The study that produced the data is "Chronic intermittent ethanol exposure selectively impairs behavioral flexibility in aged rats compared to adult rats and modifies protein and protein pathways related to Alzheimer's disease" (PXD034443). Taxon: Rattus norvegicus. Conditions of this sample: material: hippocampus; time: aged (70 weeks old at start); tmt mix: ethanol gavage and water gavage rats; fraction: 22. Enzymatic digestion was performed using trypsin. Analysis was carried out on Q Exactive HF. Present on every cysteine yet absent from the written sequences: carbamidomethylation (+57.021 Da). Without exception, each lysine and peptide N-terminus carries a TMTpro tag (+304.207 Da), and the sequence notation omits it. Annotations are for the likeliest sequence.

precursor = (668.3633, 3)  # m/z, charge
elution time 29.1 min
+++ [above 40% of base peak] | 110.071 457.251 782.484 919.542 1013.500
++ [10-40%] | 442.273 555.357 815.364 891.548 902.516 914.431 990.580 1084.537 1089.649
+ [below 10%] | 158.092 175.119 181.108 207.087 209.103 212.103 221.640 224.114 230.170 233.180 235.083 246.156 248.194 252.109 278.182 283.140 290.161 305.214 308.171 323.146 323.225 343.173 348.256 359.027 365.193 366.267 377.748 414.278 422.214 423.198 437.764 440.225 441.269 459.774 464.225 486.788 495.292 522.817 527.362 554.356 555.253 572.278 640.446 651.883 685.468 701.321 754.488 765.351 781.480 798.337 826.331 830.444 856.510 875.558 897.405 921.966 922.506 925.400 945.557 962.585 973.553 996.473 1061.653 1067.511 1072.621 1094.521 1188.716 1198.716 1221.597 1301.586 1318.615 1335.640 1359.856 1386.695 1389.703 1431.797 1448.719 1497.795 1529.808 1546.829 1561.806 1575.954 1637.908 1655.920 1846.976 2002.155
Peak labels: 175.119 = y1, 246.156 = y2, 457.251 = y4, 572.278 = y5, 701.321 = y6, 815.364 = y7, 914.431 = y8, 1013.500 = y9, 1084.537 = y10, 1221.597 = y11, 1335.640 = y12, 1448.719 = y13, 1561.806 = y14, 442.273 = b1, 221.640 = b1++, 555.357 = b2, 278.182 = b2++, 782.484 = b4, 919.542 = b5, 990.580 = b6, 1089.649 = b7, 1188.716 = b8, 651.883 = b9++, 1431.797 = b10, 1546.829 = b11, 158.092 = y1-NH3, 343.173 = y3-NH3, 440.225 = y4-NH3, 555.253 = y5-NH3, 798.337 = y7-NH3, 897.405 = y8-NH3, 996.473 = y9-NH3, 1067.511 = y10-NH3, 1318.615 = y12-NH3, 902.516 = b5-NH3, 973.553 = b6-NH3, 486.788 = b6-H2O++, 1072.621 = b7-NH3, 1529.808 = b11-NH3, 414.278 = a1, 527.362 = a2, 640.446 = a3, 754.488 = a4, 891.548 = a5, 962.585 = a6, 1061.653 = a7, 181.108 = internal HA-CO, 209.103 = internal HA, 212.103 = internal PN, 224.114 = internal NH-CO, 252.109 = internal NH, 283.140 = internal PNA, 308.171 = internal HAV, 323.146 = internal NHA, 365.193 = internal INH, 422.214 = internal NHAV, 110.071 = immonium H, 305.214 = whole tag
Putative peptide: HIINHAVVNEDPNAR (very strong)
Modified residues: only the fixed ones
Backbone bonds with an ion: 13 of 14
Protein match: Kinesin family member 13B (Kif13b, A0ABK0LK29)
Protein positions: 426-440
Protein's organism: Rattus norvegicus
Precursor neutral mass: 2002.068 Da